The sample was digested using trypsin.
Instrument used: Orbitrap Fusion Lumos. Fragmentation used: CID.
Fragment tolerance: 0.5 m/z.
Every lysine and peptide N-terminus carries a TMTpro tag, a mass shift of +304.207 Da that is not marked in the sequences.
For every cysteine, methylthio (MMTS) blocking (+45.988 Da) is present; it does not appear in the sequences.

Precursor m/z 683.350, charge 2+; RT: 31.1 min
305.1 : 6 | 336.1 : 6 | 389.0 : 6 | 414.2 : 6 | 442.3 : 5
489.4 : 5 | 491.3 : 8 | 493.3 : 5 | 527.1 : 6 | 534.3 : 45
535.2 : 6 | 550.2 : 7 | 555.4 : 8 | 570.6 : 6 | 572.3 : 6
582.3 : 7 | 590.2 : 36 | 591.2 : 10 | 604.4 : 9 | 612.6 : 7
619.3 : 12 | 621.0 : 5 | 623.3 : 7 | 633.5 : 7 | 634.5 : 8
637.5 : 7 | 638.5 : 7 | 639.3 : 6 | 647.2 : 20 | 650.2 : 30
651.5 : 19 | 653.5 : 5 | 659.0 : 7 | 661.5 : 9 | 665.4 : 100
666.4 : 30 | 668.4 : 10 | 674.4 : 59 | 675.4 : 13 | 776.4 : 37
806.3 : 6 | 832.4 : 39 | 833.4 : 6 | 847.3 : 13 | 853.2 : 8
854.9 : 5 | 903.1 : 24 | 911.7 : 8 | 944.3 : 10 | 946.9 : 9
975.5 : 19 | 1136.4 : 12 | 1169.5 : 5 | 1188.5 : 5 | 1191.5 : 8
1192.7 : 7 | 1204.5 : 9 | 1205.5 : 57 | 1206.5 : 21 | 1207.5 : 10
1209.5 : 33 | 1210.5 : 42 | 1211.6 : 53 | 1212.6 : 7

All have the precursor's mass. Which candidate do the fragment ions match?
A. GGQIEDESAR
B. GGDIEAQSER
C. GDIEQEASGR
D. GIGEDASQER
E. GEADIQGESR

Answer: B
b and y ions with a match: 1 for A, 8 for B, 6 for C, 5 for D and 3 for E.

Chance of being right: 0.99
Matched peaks:
m/z 674.4: precursor-18^2+
m/z 534.3: b3
m/z 832.4: y7
m/z 776.4: b5
m/z 590.2: y5
m/z 647.2: b4
m/z 975.5: b7
m/z 847.3: b6
m/z 619.3: a4
m/z 591.2: y5 13C
m/z 1191.5: b9
m/z 1192.7: b9 13C
m/z 833.4: y7 13C
m/z 535.2: b3 13C
m/z 572.3: y5-18